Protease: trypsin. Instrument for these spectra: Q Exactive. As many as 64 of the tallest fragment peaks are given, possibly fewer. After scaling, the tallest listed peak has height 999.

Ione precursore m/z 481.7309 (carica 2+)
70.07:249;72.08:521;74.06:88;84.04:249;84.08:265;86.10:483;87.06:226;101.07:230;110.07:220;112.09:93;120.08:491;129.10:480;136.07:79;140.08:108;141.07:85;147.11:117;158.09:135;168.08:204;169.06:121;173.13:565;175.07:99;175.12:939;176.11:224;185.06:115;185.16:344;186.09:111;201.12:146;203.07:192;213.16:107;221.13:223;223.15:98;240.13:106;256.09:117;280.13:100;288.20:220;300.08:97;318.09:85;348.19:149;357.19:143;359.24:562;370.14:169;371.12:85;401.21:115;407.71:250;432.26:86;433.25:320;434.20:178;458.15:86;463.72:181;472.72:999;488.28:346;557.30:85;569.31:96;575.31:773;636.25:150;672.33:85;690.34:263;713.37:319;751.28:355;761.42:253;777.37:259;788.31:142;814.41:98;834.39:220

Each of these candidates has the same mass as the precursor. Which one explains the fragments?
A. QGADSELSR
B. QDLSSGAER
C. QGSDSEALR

C fits best.

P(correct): 99%
What each peak is:
84.04	Imm-E-H2O
86.10	Imm-L/I
101.07	a1
112.09	Imm-R-NH3
158.09	a2
168.08	b2-H2O
169.06	b2-NH3
175.07	internal SD-CO
175.12	y1
185.06	internal SD-H2O
186.09	b2
203.07	internal SD
256.09	b3-NH3
288.20	y2
359.24	y3
370.14	b4-H2O
371.12	b4-NH3
458.15	b5-NH3
472.72	precursor-H2O²⁺
488.28	y4
557.30	y5-H2O
575.31	y5
672.33	y6-H2O
690.34	y6
777.37	y7
834.39	y8